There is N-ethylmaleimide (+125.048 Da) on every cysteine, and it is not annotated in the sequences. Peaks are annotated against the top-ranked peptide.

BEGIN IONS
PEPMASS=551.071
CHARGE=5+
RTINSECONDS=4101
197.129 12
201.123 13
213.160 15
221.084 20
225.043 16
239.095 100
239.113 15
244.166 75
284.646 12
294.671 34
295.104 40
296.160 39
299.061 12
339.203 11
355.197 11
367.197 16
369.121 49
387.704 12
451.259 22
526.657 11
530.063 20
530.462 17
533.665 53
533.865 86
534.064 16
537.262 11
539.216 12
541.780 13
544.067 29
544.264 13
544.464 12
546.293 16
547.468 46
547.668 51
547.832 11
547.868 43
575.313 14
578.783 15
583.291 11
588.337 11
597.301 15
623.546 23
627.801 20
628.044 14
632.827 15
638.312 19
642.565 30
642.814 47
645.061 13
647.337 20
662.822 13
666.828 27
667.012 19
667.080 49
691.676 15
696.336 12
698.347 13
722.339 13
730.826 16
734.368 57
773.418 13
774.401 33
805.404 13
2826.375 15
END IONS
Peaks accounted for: 244.166 (y2 +PK) | 588.337 (y5 +SKE) | 294.671 (y5++) | 774.401 (y7 +GE) | 387.704 (y7++) | 691.676 (y18+++) | 734.368 (y19+++ +Q) | 533.665 (y23^5) | 730.826 (b13++) | 355.197 (y3-H2O) | 547.468 (parent-H2O^5) | 547.668 (parent-NH3^5) | 533.865 (y23^5 13C) | 534.064 (y23^5 13C2) | 547.868 (parent-NH3^5 13C)
ID: SPTHQQEEEHTGVKFEIGESKEPK
Posterior probability: 90%
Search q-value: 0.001 | Source protein: Uncharacterized protein DmX (Rbcn-3A, Q24593) | Species: Drosophila melanogaster | Observed mass: 2750.319 Da

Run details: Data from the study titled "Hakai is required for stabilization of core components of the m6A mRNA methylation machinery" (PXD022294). The material is from Drosophila melanogaster. S2R+ cells depleted by dsRNA over 6 days, MG132 for 6 h before RIPA lysis; SILAC heavy/light lysates mixed 1:1, in-gel trypsin digestion, C18 StageTips; LC-MS/MS on Q Exactive Plus, MaxQuant quantification. Recorded for this sample: strain: S2R+; material: cells; genotype: control knockdown (lacZ dsRNA). Enzymatic digestion was performed using trypsin. The instrument in this experiment was Q Exactive Plus; ions were fragmented by HCD.